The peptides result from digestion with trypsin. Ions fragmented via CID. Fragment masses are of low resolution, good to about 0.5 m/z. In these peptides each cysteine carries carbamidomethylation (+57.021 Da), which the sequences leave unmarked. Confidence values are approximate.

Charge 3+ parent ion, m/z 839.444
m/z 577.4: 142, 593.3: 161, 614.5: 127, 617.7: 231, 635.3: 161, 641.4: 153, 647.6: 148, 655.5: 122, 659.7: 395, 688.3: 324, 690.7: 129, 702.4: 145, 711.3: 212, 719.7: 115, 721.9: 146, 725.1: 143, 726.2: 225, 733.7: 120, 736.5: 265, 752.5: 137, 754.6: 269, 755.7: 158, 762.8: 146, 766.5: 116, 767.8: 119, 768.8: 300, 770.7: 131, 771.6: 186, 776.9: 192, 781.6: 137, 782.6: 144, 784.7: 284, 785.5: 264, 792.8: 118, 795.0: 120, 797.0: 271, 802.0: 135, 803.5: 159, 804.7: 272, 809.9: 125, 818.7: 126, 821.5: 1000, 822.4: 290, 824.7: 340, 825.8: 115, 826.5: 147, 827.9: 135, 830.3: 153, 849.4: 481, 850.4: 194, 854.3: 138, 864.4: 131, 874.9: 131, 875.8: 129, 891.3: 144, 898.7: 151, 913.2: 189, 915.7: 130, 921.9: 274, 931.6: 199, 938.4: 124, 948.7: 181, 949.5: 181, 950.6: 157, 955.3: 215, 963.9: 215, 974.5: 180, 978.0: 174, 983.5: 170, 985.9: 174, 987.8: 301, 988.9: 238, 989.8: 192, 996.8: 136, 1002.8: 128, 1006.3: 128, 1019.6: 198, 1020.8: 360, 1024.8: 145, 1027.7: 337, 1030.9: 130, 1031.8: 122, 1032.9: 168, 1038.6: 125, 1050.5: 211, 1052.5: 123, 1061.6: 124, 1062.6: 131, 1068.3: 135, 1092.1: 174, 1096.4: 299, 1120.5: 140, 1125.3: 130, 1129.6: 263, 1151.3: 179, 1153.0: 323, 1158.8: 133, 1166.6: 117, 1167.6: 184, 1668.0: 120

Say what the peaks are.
{"635.3": "y5", "655.5": "b6", "688.3": "y17+++", "736.5": "y6", "768.8": "y19+++ or b7", "849.4": "y7", "850.4": "y7 13C", "874.9": "y14++", "891.3": "b15++", "931.6": "y15++ or y8-NH3", "948.7": "y8", "987.8": "y16++", "1062.6": "b9", "1096.4": "y18++", "1125.3": "b19++", "1153.0": "y19++", "1668.0": "b14"}

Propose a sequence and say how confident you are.
VLLESLLR(+10.01)QEDDFVITDDHIK(+8.01) [probable, 90%]

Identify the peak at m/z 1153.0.
The ion observed at m/z 1153.0 is y19++. It represents the last 19 residues (LESLLRQEDDFVITDDHIK), charge 2+.

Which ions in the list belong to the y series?
y5, y6, y7, y8, y14, y16, y17, y18 and y19.

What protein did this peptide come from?
Aconitate hydratase A (acnA, P63433), residues 45 to 65.

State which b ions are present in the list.
b6, b9, b14, b15 and b19.